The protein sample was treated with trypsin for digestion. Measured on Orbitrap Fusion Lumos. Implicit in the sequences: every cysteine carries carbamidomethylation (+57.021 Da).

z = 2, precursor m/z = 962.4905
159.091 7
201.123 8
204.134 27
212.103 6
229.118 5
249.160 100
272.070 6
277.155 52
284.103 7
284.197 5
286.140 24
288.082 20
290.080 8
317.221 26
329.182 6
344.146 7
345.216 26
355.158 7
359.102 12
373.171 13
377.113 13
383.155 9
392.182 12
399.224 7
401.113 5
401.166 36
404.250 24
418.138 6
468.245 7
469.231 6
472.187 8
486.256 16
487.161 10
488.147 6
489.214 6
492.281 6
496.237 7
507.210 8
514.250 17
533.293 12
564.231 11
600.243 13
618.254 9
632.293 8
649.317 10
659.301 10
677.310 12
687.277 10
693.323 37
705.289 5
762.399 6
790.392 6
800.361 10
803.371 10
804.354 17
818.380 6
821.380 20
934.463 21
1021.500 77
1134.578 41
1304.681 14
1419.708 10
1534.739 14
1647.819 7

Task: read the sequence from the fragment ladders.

Precursor m/z 962.4905 at 2+ works out to 1922.966 Da neutral mass.

y-ion ladder, read starting at the C-terminus, from H2O plus a proton (19.018):
y2 204.134: +185.116 = a gap that could be G + K
y3 317.221: +113.087 = L/I
y4 404.250: +87.029 = S
y5 533.293: +129.043 = E
y6 693.323: +160.030 = C(+57.02)
y7 821.380: +128.057 = Q
y8 934.463: +113.083 = L/I
y9 1021.500: +87.037 = S
y10 1134.578: +113.078 = L/I
y12 1304.681: +170.103 = a gap that could be A + V, or G + L/I
y13 1419.708: +115.027 = D
y14 1534.739: +115.031 = D
y15 1647.819: +113.080 = L/I
From the final y ion to the full peptide (MH+): 276.15 = a gap that could be L/I + Y

b ions read from the N-terminal end; the starting point is a proton (1.007):
b2 277.155: +276.148 = a gap that could be L/I + Y
b 677.310: +400.155 = a stretch that the mass alone does not identify
b 790.392: +113.082 = L/I

b 677.310 plus y 1304.681 differs from the neutral mass plus two protons by 57.01 = G

These singly charged ions give only part of the sequence: <gap 276.148>LDDGLLSLQCESL<gap 185.116>. I and L are not distinguished.

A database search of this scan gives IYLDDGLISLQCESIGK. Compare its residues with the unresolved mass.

276.148 Da is IY, whose residues add up to 276.147.
185.116 Da is GK, whose residues add up to 185.116.
Peptide mass: 1922.966 Da (calculated).

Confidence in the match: 0.99
Fragment matches: {"y2+": 204.134, "y3+": 317.221, "y4+": 404.250, "y5+": 533.293, "y6+": 693.323, "y7+": 821.380, "y8+": 934.463, "y9+": 1021.500, "y10+": 1134.578, "y12+": 1304.681, "y13+": 1419.708, "y14+": 1534.739, "y15+": 1647.819, "b2+": 277.155, "b6+": 677.310, "b7+": 790.392, "y7-H2O+": 803.371, "y7-NH3+": 804.354, "b6-H2O+": 659.301, "a2+": 249.160, "a6+": 649.317, "a7+": 762.399, "int. IS": 201.123, "int. LD": 229.118, "int. CE-H2O": 272.070, "int. GLI": 284.197, "int. DGL": 286.140, "int. DDG": 288.082, "int. CE": 290.080, "int. SLQ": 329.182, "int. LDD": 344.146, "int. CES-H2O": 359.102, "int. CES": 377.113, "int. YLD": 392.182, "int. DGLI": 399.224, "int. LDDG": 401.166, "int. QCE": 418.138, "int. SLQC": 489.214, "int. YLDD": 507.210}